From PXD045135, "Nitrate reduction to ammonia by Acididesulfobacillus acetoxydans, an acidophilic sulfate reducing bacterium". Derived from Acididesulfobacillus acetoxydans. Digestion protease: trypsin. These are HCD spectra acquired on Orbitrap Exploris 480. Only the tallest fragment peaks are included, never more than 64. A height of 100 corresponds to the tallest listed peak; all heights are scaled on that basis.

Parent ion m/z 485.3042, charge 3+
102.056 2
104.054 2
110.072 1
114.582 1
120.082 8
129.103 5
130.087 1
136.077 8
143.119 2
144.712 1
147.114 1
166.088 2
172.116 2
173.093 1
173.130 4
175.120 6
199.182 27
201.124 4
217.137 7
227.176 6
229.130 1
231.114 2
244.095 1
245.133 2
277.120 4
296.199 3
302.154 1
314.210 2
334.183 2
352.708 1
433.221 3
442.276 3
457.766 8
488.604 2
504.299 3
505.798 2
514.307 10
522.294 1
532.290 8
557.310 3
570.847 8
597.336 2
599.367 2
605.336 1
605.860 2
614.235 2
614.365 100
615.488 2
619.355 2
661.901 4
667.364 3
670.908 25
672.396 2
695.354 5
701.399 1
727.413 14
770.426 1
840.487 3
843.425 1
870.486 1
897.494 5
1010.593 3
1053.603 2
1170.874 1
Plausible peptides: {"IISLLGRENVLAR": 0.99}
Modified residues: none | Elemental formula: C64H116N20O18 | Mass error: +9.0 ppm | Explained intensity: 63% | Bonds covered: 7 of 12 | Neutral mass: 1452.891 Da | Order taken from the database: G6-R7, E8-A12
Peak assignments: 175.120 is y1; 701.399 is y6; 457.766 is y8(2+); 514.307 is y9(2+); 570.847 is y10(2+); 614.365 is y11(2+); 670.908 is y12(2+); 227.176 is b2; 314.210 is b3; 229.130 is y2-NH3; 897.494 is y8-NH3; 505.798 is y9-NH3(2+); 661.901 is y12-H2O(2+); 296.199 is b3-H2O; 199.182 is a2; 173.130 is internal IS-CO; 201.124 is internal IS; 244.095 is internal EN; 102.056 is immonium E